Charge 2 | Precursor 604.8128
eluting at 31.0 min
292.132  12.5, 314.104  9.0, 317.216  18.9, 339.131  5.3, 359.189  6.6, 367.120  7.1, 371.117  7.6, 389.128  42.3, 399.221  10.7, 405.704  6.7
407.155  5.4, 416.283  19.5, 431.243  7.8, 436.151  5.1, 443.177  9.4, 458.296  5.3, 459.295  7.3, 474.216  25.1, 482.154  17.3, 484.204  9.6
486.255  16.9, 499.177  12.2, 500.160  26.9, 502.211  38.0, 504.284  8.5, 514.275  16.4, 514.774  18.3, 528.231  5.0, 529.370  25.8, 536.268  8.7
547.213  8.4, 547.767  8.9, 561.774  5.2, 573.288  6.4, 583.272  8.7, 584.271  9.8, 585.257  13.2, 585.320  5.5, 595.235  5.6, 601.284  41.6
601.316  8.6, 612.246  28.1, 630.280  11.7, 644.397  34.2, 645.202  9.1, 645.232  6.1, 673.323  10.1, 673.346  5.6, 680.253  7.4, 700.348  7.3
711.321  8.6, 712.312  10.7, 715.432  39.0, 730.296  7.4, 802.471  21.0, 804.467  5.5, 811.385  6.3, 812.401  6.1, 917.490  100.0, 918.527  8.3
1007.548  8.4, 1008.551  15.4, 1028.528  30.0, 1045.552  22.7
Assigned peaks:
317.216 y3 +VAK
416.283 y4 +V
529.370 y5 +I
644.397 y6 +D
715.432 y7 +A
802.471 y8 +S
917.490 y9 +D
1045.552 y10 +Q
292.132 b2 +YQ
407.155 b3 +D
680.253 b6 +SAD
1028.528 y10-NH3
514.275 y10-H2O++
514.774 y10-NH3++
547.213 b5-H2O
389.128 int(DSAD)
399.221 int(ADIV)
Peptide call: YQDSADIVVAK - 99%
Formula: C53H85N13O19
Theoretical neutral mass: 1207.6085 Da
Cleavages seen: 8 of 10
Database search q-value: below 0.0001
Precursor neutral mass: 1207.611 Da
Stretches of unproven order: V9-K11

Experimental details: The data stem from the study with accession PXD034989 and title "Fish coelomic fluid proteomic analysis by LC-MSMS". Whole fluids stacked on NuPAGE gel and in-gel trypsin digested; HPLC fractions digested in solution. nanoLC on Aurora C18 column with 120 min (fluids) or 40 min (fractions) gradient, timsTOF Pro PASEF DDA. Protease for the digest: trypsin. Measured on timsTOF Pro.